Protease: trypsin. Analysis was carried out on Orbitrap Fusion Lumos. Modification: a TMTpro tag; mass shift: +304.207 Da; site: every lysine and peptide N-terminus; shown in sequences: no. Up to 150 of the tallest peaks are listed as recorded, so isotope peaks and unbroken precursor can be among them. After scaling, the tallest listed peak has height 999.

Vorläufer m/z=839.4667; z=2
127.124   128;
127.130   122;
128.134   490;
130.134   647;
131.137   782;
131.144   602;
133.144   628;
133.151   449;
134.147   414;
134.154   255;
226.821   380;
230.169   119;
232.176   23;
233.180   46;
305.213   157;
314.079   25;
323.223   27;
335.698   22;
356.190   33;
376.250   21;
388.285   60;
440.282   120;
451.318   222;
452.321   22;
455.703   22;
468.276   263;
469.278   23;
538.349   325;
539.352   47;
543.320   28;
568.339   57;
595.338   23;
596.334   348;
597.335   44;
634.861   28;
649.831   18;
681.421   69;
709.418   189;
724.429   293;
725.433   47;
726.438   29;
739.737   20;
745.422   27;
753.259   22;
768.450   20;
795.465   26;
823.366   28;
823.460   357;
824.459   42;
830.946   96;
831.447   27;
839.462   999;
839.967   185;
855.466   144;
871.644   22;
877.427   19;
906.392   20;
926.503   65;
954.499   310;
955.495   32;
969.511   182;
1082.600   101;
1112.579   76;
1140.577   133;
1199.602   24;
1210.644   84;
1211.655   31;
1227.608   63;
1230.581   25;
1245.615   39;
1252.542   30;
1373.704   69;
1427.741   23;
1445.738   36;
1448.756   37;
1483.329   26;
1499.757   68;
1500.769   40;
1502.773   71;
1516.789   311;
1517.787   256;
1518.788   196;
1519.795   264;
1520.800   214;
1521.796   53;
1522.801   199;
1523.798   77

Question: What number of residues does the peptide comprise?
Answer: 8 residues.

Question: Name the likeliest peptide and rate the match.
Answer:
1. YQLNMWSK, probability 99%

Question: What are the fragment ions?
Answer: 451.318 y1, 538.349 y2, 724.429 y3, 855.466 y4, 969.511 y5, 1082.600 y6, 1210.644 y7, 468.276 b1, 596.334 b2, 709.418 b3, 823.460 b4, 954.499 b5, 1140.577 b6, 1227.608 b7, 440.282 a1, 568.339 a2, 681.421 a3, 795.465 a4, 926.503 a5, 1112.579 a6, 830.946 parent-NH3(2+), 839.462 parent(2+), 356.190 QLN internal, 305.213 whole tag, 127.124 tag reporter, 127.130 tag reporter, 128.134 tag reporter, 130.134 tag reporter, 131.137 tag reporter, 131.144 tag reporter, 133.144 tag reporter, 133.151 tag reporter, 134.147 tag reporter, 134.154 tag reporter, 452.321 y1 isotope, 469.278 b1 isotope, 539.352 y2 isotope, 597.335 b2 isotope, 725.433 y3 isotope, 726.438 y3 2nd isotope, 824.459 b4 isotope, 831.447 parent-NH3(2+) isotope, 839.967 parent(2+) isotope, 955.495 b5 isotope, 1211.655 y7 isotope

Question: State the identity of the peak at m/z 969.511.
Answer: The annotation at m/z 969.511 is y5, which stands for the last 5 residues (NMWSK), charge 1+.

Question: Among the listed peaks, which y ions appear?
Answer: y1, y2, y3, y4, y5, y6 and y7.

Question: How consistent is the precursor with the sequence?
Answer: A theoretical m/z of 839.4675 puts the error at -1.0 ppm.

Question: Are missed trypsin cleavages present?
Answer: No.